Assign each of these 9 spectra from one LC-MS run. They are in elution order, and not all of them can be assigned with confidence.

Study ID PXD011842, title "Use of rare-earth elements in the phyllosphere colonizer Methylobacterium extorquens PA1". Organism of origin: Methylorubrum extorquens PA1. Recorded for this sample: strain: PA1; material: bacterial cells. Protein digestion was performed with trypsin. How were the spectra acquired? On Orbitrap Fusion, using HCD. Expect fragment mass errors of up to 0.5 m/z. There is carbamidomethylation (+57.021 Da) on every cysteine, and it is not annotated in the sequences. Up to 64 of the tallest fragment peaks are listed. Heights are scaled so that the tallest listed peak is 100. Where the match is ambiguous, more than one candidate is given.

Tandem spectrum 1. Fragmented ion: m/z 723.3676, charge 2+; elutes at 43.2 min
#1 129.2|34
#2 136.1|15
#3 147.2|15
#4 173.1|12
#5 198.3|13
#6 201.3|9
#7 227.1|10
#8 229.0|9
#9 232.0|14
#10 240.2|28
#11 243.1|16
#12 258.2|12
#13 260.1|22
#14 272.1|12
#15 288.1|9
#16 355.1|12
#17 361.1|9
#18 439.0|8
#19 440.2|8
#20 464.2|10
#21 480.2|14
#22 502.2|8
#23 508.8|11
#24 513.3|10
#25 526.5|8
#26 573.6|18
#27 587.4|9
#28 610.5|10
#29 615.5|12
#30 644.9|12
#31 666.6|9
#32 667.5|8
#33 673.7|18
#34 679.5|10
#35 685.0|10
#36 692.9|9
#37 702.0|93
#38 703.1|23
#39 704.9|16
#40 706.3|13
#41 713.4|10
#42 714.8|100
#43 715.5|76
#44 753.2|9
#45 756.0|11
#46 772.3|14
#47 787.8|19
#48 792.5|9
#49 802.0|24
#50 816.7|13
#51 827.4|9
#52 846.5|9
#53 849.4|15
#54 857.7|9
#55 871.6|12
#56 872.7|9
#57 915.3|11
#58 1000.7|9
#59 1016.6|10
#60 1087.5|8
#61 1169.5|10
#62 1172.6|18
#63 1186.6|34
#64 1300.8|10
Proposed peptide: (carb)-AGEEAVDRESVLK
Est. probability: 0.75
Could also be: none close
Observed mass: 1444.721 Da
Assignments: 129.2 (y1-H2O) | 147.2 (y1) | 260.1 (y2) | 508.8 (y9++) | 573.6 (y10++) | 666.6 (y12++) | 714.8 (parent-H2O++) | 846.5 (y7) | 871.6 (b8) | 872.7 (b8 isotope) | 1016.6 (y9) | 1087.5 (b10) | 1169.5 (b11-NH3) | 1186.6 (b11)

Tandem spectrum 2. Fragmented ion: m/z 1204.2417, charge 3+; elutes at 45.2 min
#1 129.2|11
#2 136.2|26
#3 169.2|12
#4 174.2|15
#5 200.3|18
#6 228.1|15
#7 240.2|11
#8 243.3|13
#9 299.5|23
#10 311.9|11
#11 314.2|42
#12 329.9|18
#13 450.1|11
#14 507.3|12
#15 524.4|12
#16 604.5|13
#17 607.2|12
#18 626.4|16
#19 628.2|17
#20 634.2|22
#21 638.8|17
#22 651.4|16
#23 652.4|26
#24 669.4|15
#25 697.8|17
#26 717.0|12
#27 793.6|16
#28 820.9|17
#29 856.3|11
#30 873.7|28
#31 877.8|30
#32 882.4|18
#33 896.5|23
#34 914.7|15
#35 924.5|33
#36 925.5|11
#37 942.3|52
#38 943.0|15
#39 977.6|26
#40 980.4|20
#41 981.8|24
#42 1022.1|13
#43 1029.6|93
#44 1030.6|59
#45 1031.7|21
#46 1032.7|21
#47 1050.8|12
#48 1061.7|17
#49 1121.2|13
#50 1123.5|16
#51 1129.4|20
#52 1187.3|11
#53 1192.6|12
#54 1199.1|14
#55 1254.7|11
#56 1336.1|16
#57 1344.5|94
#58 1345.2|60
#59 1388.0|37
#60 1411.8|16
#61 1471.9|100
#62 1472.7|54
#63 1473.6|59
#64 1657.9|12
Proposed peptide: NLAGGQQPASPGTVGAMNN(deam)VGAGQGVGNKPGSDQTSSAK
Est. probability: 0.40
Could also be: NLAGGQQPASPGTVGAMNNVGAGQ(deam)GVGNKPGSDQTSSAK, probability 0.20; NLAGGQQPASPGTVGAMN(deam)NVGAGQGVGNKPGSDQTSSAK, probability 0.15; NLAGGQQPASPGTVGAMNNVGAGQGVGN(deam)KPGSDQTSSAK, probability 0.10
The fragments leave the site open.
Protein match: Exopolysaccharide production protein YjbE (BK022_15175, A0A1S1P7Y3)
Observed mass: 3609.703 Da
Assignments (best match): 129.2 (y1-H2O) | 200.3 (a2 or y2-H2O) | 228.1 (b2) | 638.8 (y13++) | 651.4 (b7-H2O) | 652.4 (b7-NH3) | 669.4 (b7) | 717.0 (y15++) | 873.7 (y19++) | 896.5 (a10 or y29+++) | 924.5 (b10) | 925.5 (b10 isotope) | 977.6 (y10) | 980.4 (y21++) | 981.8 (y32+++) | 1344.5 (y29++) | 1388.0 (y30++) | 1471.9 (y32++)

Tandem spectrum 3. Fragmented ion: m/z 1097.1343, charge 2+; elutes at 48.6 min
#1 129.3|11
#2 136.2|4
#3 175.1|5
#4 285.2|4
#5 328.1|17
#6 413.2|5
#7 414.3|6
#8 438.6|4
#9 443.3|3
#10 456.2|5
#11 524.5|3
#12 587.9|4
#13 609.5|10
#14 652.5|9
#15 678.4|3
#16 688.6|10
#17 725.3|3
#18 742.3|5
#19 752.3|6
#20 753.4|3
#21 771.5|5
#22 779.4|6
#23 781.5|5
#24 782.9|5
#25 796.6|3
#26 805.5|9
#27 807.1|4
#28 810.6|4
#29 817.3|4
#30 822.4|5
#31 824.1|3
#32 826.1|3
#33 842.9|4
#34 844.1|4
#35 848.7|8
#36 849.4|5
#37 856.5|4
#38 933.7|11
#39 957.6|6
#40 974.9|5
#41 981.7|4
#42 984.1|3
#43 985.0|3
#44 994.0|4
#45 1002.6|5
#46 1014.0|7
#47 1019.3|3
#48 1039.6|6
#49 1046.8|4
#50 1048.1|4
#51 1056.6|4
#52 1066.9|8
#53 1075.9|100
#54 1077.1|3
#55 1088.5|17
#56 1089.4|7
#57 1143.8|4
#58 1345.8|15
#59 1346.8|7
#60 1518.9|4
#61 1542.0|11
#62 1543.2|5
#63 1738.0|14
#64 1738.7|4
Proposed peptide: no reliable match
Observed mass: 2192.254 Da

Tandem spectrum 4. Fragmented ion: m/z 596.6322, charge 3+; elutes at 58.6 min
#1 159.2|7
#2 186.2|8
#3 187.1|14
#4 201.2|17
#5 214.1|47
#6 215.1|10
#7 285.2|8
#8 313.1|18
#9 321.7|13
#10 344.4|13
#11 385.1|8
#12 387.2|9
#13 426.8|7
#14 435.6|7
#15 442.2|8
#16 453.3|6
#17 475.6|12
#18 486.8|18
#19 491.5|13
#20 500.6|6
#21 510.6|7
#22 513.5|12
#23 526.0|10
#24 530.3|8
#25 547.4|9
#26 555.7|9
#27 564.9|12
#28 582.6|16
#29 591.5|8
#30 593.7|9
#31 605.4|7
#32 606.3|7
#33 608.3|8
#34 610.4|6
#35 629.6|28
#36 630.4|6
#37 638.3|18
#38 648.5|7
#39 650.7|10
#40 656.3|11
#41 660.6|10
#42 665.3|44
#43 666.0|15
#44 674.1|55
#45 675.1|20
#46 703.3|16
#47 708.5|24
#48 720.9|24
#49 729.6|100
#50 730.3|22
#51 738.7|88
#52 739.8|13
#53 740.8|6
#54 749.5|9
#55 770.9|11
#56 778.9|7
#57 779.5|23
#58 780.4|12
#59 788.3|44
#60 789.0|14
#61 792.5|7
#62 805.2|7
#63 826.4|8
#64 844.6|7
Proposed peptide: (carb)-GLVEAFEENDGRRPR
Est. probability: 0.85
Could also be: none close
Elemental formula: C74H118N26O26
Monoisotopic mass: 1786.8711 Da
Observed mass: 1786.875 Da
Assignments: 186.2 (a2) | 214.1 (b2) | 285.2 (a3) | 313.1 (b3) | 426.8 (y7-H2O++) | 442.2 (b4) | 564.9 (y9++) | 593.7 (b11-H2O++) | 638.3 (y10++) | 674.1 (y11++) | 738.7 (y12++) | 778.9 (y13-H2O++) | 788.3 (y13++) | 844.6 (y14++)

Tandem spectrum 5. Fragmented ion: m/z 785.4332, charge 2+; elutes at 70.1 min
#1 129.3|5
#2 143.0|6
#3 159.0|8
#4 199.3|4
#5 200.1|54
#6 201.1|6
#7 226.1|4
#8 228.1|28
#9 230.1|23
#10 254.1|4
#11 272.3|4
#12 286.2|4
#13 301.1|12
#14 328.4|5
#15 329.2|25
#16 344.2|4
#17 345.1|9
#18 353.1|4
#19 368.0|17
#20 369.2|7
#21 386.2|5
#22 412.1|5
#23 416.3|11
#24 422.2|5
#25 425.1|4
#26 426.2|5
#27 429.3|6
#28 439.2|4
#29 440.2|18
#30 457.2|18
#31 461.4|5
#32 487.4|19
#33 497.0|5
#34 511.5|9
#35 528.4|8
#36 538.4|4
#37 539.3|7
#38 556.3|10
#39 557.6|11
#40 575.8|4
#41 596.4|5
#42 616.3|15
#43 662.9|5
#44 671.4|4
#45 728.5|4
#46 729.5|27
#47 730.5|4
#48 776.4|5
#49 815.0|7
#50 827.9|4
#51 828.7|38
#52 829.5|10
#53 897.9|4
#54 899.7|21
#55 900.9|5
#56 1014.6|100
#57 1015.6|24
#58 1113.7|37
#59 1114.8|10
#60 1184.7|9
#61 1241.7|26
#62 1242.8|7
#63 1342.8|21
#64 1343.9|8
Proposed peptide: NITGAVN(deam)AVIEAAGLR
Est. probability: 0.99
Could also be: none close
Elemental formula: C67H116N20O23
Monoisotopic mass: 1568.8522 Da
Protein match: Nucleoside diphosphate kinase (ndk, A9W4A4)
Observed mass: 1568.852 Da
Assignments: 200.1 (a2) | 228.1 (b2) | 301.1 (a3) | 329.2 (b3) | 345.1 (y3) | 386.2 (b4) | 416.3 (y4) | 429.3 (a5) | 439.2 (b5-H2O) | 440.2 (b5-NH3) | 457.2 (b5) | 487.4 (y5) | 528.4 (a6) | 538.4 (b6-H2O) | 539.3 (b6-NH3) | 556.3 (b6) | 557.6 (y11++) | 616.3 (y6) | 671.4 (b7) | 728.5 (y15++) | 729.5 (y7) | 730.5 (y7 isotope) | 776.4 (parent-H2O++) | 828.7 (y8) | 829.5 (y8 isotope) | 899.7 (y9) | 1014.6 (y10) | 1015.6 (y10 isotope) | 1113.7 (y11) | 1114.8 (y11 isotope) | 1184.7 (y12) | 1241.7 (y13) | 1242.8 (y13 isotope) | 1342.8 (y14) | 1343.9 (y14 isotope)

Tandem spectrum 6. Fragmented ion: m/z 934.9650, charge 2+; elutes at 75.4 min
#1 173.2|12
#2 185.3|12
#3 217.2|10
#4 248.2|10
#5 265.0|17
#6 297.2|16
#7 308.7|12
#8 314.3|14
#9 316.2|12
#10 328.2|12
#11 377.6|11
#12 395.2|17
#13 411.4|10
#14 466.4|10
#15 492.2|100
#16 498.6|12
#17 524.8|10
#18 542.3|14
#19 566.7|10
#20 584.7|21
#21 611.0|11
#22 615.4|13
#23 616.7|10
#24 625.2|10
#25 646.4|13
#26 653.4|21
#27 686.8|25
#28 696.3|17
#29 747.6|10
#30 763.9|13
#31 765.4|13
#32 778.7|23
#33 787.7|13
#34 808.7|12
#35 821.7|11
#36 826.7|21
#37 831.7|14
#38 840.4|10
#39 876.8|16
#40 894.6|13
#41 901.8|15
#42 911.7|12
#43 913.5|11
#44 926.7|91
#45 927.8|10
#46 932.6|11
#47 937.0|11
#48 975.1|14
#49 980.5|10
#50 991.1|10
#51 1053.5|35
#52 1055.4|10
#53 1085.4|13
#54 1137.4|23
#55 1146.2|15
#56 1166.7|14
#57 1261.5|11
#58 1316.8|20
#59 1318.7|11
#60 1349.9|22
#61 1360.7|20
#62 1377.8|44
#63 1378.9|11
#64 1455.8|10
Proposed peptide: unknown
Observed mass: 1867.915 Da

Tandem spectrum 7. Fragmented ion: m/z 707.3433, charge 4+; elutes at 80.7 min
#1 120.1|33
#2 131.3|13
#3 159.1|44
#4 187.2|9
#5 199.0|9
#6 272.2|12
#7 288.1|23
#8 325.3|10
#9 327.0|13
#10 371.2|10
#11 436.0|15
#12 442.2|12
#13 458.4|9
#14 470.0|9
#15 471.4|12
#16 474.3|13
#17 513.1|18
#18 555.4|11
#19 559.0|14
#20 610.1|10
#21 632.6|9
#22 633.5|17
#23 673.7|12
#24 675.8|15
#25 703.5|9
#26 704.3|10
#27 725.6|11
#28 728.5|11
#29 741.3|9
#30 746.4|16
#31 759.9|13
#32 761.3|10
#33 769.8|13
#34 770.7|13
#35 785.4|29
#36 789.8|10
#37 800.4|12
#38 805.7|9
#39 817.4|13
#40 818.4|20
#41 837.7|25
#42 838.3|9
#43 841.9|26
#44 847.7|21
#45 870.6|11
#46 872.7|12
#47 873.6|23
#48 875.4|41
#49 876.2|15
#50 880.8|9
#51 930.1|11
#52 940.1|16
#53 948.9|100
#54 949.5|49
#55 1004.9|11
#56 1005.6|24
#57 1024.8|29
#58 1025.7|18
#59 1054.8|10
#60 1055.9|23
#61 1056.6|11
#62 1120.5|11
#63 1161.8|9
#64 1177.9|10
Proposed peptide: TGEWN(deam)GATIFDDYGHHPVEIQAVLR
Est. probability: 0.90
Could also be: none close
Elemental formula: C127H184N34O40
Monoisotopic mass: 2825.3409 Da
Protein match: UDP-N-acetylmuramate--L-alanine ligase (murC, A9VWV4)
Observed mass: 2825.344 Da
Assignments: 120.1 (immonium F) | 288.1 (b3 or y2) | 458.4 (y4) | 474.3 (b4) | 759.9 (y13++) | 817.4 (y14++) | 818.4 (b8) | 875.4 (y15++) | 948.9 (y16++) | 1024.8 (y9) | 1025.7 (y9 isotope) | 1161.8 (y10)

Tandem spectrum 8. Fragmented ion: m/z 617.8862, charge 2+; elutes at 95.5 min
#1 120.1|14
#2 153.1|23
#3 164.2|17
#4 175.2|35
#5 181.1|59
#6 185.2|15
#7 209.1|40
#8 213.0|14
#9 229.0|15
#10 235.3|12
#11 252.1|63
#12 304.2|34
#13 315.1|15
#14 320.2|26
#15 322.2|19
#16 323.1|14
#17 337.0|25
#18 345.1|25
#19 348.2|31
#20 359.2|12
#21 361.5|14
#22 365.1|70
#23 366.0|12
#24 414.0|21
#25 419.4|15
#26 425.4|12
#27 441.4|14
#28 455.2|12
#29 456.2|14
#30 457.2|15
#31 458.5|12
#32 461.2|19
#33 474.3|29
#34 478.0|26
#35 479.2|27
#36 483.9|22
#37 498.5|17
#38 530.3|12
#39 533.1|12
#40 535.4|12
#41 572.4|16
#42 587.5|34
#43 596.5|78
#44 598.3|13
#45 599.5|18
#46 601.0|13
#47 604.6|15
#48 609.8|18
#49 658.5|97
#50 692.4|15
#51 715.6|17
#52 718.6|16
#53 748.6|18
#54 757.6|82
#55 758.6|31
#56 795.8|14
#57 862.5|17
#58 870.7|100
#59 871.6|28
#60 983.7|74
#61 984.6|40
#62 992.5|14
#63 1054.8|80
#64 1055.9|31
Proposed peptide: (carb)-HALLVSLLGIR
Est. probability: 0.85
Could also be: none close
Elemental formula: C56H99N17O14
Monoisotopic mass: 1233.7557 Da
Protein match: Sulfate adenylyltransferase subunit 1 (cysN, A9W4X1)
Observed mass: 1233.758 Da
Assignments: 153.1 (a1) | 175.2 (y1) | 181.1 (b1) | 252.1 (b2) | 337.0 (a3) | 345.1 (y3) | 365.1 (b3) | 366.0 (b3 isotope) | 458.5 (y4) | 658.5 (y6) | 757.6 (y7) | 758.6 (y7 isotope) | 870.7 (y8) | 871.6 (y8 isotope) | 983.7 (y9) | 984.6 (y9 isotope) | 1054.8 (y10) | 1055.9 (y10 isotope)

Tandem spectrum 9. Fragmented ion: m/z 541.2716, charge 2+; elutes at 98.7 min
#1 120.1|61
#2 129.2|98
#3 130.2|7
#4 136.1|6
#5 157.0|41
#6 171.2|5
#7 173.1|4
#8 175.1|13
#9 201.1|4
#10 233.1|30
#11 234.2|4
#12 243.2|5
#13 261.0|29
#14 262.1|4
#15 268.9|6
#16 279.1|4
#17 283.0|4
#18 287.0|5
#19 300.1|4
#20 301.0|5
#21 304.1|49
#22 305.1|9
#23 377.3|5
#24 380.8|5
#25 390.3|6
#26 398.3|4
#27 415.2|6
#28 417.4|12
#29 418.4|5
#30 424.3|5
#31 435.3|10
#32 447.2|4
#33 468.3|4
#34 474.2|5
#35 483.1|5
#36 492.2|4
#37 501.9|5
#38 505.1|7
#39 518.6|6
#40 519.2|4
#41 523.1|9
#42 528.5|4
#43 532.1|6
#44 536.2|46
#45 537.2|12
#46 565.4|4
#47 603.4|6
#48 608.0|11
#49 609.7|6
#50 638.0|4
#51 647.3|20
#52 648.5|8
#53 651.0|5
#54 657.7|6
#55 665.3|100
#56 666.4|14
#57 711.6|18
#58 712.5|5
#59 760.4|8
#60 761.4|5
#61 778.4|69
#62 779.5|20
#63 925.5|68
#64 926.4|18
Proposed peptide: (carb)-IFLETMER
Est. probability: 0.90
Could also be: none close
Elemental formula: C47H76N12O15S
Monoisotopic mass: 1080.5274 Da
Observed mass: 1080.529 Da
Assignments: 120.1 (immonium F) | 129.2 (a1) | 157.0 (b1) | 175.1 (y1) | 304.1 (y2 or b2) | 417.4 (b3) | 418.4 (b3 isotope) | 435.3 (y3) | 519.2 (y4-NH3) | 536.2 (y4) | 537.2 (y4 isotope) | 647.3 (b5) | 648.5 (b5 isotope) | 665.3 (y5) | 666.4 (y5 isotope) | 760.4 (b6-H2O or y6-H2O) | 778.4 (y6) | 779.5 (y6 isotope) | 925.5 (y7) | 926.4 (y7 isotope)